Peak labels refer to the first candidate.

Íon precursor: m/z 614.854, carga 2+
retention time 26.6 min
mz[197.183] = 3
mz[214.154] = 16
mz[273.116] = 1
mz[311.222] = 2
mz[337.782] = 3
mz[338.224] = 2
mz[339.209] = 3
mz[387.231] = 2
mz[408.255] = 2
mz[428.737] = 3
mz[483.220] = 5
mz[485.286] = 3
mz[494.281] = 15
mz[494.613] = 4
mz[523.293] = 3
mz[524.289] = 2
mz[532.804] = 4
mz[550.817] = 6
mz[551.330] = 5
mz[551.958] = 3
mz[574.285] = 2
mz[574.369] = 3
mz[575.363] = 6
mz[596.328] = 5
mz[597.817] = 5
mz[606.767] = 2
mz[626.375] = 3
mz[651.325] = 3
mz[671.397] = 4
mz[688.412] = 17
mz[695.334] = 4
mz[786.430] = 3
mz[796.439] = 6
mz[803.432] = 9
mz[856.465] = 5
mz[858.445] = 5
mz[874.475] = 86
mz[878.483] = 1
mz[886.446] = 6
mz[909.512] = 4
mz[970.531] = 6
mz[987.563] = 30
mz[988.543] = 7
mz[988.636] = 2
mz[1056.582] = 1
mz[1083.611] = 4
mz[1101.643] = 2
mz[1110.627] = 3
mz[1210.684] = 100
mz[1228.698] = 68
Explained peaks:
a2	214.154
y3-NH3	387.231
b4-H2O	408.255
y8-H2O(2+)	428.737
y9-H2O(2+)	485.286
y9(2+)	494.281
b5-H2O	523.293
y10(2+)	550.817
y5	574.369
y6-NH3	671.397
y6	688.412
b7-NH3	695.334
y7	803.432
y8-H2O	856.465
y8	874.475
y9-NH3	970.531
y9	987.563
y10-NH3	1083.611
precursor	1228.698
Best match: QLIADNGLTKR - 0.99
Chemical formula: C52H93N17O17
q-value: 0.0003
Taxon: Flavobacterium johnsoniae
Neutral mass: 1227.693 Da
Order not shown by the fragments: G7-R11

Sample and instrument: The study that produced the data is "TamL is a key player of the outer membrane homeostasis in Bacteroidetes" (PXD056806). Derived from Flavobacterium johnsoniae. Recorded for this sample: medium: CYE medium. Digestion enzyme: trypsin. Instrument of acquisition: timsTOF Pro.